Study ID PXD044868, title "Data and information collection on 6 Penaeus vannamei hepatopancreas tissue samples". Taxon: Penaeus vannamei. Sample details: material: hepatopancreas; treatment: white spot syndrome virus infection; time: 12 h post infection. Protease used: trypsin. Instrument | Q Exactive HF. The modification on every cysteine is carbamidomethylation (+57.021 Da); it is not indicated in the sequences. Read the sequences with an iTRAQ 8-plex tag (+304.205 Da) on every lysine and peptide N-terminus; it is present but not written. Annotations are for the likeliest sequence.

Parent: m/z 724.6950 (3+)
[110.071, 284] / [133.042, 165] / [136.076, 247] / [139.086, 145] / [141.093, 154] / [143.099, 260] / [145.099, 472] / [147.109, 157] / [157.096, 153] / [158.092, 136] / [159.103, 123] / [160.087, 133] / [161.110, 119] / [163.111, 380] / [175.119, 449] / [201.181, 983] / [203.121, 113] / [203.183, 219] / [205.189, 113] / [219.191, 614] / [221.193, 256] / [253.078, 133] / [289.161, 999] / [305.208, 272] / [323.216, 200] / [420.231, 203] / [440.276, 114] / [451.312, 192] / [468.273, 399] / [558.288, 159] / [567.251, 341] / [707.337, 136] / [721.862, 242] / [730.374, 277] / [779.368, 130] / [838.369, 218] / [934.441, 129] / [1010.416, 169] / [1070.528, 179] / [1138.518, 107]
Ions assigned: y3 289.161, y1 175.119, b1 468.273, y5 567.251, b3 730.374, immonium Y 136.076, y11^2 721.862, y8 838.369, y10 1010.416, y1-NH3 158.092, y12^2 779.368, a1 440.276
Candidates, best first:
- YFN[Deamidated]KGDVGDYDGGR (firm)
Mods: deamidation on N3
Formula: C82[13C]14H142N24[15N]2O31
Calculated monoisotopic mass: 2171.0745 Da
Share of listed intensity explained: 36%
Backbone bonds with an ion: 8 of 13
Precursor neutral mass: 2171.063 Da